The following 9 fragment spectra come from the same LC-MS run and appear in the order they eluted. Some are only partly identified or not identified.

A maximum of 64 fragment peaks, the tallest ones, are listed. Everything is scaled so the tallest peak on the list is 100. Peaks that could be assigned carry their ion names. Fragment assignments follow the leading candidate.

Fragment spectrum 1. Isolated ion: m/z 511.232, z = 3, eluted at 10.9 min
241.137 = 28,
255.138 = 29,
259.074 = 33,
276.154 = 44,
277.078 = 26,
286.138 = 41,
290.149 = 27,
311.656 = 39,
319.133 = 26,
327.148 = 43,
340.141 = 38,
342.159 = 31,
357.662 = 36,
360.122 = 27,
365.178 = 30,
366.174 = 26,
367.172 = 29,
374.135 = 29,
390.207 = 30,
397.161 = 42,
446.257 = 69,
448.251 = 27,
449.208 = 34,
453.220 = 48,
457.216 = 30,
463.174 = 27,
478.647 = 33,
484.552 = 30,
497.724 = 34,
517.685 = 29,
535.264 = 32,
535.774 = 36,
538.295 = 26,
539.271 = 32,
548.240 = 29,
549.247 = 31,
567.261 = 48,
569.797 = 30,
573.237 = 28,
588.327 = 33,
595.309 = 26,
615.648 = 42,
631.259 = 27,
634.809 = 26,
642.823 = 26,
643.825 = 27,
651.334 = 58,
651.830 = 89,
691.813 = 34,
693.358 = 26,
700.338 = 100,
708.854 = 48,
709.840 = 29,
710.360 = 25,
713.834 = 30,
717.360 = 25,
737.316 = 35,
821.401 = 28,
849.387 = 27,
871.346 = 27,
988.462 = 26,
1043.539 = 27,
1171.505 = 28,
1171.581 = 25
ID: no reliable match
Measured neutral mass: 1530.674 Da

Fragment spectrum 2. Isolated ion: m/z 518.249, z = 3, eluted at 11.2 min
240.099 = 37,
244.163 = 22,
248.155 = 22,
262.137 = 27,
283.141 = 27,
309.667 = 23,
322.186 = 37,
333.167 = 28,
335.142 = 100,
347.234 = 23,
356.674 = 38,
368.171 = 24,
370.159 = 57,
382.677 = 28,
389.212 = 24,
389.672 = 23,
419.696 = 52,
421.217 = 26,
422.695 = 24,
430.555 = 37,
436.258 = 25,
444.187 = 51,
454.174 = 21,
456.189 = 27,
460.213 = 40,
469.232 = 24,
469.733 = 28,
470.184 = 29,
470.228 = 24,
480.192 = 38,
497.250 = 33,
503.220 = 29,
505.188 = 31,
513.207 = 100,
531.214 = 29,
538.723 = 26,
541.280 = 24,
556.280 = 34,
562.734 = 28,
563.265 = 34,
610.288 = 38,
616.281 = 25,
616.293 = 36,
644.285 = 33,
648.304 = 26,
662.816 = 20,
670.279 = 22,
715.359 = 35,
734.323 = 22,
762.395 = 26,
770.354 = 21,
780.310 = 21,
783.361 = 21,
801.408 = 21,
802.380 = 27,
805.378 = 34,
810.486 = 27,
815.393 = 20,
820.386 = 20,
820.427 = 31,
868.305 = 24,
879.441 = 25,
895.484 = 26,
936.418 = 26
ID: no peptide assigned
Measured neutral mass: 1551.725 Da

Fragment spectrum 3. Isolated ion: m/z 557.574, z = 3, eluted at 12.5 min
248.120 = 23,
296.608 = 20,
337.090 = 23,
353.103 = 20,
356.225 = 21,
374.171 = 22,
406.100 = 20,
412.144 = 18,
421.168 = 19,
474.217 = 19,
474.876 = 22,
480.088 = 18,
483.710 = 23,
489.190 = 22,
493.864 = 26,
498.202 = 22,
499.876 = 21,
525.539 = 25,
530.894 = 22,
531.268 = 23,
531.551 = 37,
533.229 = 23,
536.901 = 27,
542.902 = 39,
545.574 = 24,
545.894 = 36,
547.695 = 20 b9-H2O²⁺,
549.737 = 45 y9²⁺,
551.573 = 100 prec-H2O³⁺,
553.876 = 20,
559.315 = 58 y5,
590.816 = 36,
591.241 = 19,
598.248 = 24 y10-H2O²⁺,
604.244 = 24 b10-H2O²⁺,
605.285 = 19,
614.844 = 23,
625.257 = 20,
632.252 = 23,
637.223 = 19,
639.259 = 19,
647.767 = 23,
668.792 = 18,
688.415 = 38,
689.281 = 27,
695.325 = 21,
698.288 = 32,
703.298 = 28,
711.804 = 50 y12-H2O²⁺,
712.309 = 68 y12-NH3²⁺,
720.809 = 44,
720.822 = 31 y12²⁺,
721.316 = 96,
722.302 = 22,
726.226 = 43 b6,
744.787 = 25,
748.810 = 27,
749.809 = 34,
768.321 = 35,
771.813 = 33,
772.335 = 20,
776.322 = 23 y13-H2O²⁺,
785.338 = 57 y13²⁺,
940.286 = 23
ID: TENLDDEEKLNNAK and a calcium ion in place of two protons (+37.947 Da), position not fixed by the fragments (possible, 40%)
Measured neutral mass: 1669.700 Da

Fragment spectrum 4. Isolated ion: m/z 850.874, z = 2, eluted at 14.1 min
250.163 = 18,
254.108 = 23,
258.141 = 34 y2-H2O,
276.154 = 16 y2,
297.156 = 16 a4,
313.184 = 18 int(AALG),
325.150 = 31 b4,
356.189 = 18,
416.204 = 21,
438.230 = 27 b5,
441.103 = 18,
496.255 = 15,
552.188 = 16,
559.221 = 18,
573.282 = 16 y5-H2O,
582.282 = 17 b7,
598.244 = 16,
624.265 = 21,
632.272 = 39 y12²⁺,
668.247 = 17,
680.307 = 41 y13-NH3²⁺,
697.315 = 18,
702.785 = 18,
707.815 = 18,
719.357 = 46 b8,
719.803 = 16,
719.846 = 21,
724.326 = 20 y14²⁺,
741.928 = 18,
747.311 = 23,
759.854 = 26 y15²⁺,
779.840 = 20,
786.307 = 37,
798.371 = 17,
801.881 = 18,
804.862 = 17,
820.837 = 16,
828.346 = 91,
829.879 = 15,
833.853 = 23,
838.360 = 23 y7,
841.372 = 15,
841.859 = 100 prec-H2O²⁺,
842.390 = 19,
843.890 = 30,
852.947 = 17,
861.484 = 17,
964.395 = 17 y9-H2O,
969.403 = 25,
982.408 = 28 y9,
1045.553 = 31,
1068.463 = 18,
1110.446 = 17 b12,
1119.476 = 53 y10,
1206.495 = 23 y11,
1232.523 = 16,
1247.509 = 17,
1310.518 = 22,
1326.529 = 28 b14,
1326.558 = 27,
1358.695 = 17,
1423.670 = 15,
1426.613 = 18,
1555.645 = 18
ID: (pyro)-EAAALGSHGSC(cam)SSEVEK (likely, 75%)
Measured neutral mass: 1699.733 Da

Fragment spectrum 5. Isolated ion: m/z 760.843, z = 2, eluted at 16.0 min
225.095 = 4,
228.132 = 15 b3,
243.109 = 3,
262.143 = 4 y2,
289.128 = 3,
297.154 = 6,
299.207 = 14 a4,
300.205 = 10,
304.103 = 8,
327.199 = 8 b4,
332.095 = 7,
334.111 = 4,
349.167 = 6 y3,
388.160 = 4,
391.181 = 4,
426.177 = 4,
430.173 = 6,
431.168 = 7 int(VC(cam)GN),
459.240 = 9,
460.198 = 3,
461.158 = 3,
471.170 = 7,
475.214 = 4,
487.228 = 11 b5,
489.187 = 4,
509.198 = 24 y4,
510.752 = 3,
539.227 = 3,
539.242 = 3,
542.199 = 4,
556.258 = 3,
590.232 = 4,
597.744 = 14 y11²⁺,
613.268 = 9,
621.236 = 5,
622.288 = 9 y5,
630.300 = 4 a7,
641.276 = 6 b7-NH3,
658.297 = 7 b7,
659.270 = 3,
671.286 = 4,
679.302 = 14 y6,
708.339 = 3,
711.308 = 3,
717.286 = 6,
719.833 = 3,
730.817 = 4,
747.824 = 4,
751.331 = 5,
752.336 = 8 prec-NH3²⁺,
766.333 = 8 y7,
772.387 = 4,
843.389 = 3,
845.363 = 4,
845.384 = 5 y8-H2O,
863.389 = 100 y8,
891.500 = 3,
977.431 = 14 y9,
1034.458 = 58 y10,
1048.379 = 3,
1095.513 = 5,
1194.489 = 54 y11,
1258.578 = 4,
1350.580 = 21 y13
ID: AVGVC(cam)GNPSGLC(cam)SDK (confident, 99%)
Chemical formula: C60H101N19O23S2
Explained intensity: 68%
Bond coverage: 12 of 14
Measured neutral mass: 1519.671 Da

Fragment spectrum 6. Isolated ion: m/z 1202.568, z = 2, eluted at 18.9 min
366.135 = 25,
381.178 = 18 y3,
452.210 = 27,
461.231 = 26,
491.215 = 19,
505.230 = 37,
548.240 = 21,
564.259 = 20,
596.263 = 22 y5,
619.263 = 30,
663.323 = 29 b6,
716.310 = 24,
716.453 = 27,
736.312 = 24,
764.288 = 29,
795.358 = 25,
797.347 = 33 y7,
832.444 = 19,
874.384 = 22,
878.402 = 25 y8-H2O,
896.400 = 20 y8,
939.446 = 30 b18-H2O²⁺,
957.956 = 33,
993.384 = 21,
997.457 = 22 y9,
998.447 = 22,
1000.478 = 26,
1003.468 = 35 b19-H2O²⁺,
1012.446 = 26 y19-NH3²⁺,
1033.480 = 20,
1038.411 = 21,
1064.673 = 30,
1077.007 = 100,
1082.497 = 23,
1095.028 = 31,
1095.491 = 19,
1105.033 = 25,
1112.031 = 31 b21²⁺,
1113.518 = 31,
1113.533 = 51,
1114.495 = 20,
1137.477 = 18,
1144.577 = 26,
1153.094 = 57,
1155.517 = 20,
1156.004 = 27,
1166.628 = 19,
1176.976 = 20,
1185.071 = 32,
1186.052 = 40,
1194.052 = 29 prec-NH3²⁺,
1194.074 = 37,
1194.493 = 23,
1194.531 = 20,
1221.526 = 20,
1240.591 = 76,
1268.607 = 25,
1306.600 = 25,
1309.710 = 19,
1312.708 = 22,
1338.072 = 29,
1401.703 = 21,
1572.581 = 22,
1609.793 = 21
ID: YLSEVASGENKQTTVSNSQQAY (possible, 60%)
Measured neutral mass: 2403.121 Da

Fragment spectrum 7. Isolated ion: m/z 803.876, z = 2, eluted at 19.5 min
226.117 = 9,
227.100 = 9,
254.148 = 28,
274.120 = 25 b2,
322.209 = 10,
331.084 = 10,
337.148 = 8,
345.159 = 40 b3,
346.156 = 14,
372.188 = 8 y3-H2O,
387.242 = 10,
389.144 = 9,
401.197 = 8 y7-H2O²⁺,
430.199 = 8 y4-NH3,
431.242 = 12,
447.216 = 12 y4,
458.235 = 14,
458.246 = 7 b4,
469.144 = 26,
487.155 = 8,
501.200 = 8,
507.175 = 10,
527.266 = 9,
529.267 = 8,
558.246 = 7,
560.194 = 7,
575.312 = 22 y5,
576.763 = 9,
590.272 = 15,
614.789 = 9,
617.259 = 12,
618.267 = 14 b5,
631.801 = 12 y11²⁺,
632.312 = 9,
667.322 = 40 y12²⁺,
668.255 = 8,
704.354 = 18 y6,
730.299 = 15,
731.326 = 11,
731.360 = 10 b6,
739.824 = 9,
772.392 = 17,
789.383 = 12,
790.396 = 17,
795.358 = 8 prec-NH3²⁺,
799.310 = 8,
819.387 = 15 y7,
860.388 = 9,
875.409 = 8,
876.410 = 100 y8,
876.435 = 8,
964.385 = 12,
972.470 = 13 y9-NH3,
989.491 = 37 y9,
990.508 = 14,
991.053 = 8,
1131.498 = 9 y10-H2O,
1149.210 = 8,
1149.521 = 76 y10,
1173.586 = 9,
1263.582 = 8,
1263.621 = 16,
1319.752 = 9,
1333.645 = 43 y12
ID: LC(cam)ALC(cam)IGDEKGENK (confident, 99%)
Chemical formula: C65H111N19O24S2
Explained intensity: 52%
Bond coverage: 9 of 13
Protein's organism: Mus musculus
Measured neutral mass: 1605.737 Da

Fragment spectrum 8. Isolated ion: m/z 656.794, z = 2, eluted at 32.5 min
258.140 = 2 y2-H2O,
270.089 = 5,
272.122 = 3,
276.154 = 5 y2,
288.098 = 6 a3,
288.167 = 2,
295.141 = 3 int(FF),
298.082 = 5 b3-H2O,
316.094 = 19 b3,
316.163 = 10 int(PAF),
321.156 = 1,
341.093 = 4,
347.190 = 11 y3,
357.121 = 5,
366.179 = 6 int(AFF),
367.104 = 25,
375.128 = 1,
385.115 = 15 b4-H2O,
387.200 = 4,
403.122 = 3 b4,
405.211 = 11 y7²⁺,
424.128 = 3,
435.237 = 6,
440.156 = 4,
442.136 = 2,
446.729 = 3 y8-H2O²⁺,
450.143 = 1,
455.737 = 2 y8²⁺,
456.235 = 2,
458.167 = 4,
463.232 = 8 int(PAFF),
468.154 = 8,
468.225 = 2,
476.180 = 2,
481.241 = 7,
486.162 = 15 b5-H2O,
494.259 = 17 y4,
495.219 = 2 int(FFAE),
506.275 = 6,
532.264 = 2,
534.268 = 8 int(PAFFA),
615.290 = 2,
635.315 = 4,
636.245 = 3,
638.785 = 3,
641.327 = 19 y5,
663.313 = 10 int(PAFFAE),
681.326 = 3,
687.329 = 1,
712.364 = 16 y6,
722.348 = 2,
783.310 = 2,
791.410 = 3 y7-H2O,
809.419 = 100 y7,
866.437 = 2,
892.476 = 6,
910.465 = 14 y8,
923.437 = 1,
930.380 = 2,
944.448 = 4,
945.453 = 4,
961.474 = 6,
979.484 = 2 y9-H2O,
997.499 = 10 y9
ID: C(pyrocam)ATSTPAFFAEK (likely, 70%)
Measured neutral mass: 1311.573 Da

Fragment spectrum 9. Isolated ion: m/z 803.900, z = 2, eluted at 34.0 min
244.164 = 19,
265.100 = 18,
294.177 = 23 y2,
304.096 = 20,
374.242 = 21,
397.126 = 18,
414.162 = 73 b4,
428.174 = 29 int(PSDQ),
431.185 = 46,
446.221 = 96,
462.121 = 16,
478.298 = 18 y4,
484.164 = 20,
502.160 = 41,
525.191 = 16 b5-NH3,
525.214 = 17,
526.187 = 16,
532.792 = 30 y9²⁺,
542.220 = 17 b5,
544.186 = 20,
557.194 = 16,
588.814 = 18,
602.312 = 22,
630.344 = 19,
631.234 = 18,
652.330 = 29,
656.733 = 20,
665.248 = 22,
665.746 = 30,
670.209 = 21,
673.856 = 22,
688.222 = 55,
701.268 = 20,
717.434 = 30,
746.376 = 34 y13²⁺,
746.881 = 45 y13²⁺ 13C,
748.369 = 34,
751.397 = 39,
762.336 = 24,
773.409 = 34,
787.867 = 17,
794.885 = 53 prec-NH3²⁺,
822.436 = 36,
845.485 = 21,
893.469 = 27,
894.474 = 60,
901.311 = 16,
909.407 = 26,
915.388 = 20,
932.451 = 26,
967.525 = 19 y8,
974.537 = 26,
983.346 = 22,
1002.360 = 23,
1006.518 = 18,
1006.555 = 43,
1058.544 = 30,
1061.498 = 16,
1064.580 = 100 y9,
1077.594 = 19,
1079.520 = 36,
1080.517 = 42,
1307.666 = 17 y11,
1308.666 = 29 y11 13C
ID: NPSDQPFQDVALFK via the M+1 peak (confident, 99%)
Chemical formula: C73H108N18O23
Explained intensity: 27%
Bond coverage: 7 of 13
Measured neutral mass: 1605.785 Da (M+1 peak)

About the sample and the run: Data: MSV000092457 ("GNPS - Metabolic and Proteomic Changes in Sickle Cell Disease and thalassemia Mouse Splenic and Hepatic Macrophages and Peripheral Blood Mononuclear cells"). This sample is of Mus musculus origin. The study asks how macrophage metabolism and proteome are reprogrammed in two mouse models of beta-globin disorders: Berkeley sickle cell mice (Berk-ss) and beta-thalassemia mice (Hbbth3/+). Both are compared with background C57BL6/J mice. Spleen macrophages, liver macrophages and peripheral blood mononuclear cells were profiled by metabolomics and proteomics. Conditions of this sample: material: spleen macrophages; health: beta-thalassemia; genotype: Hbbth3/+ (heterozygous beta1/beta2 globin deletion). The protein sample was treated with trypsin for digestion. Measurements were performed with timsTOF Pro 2 as the instrument.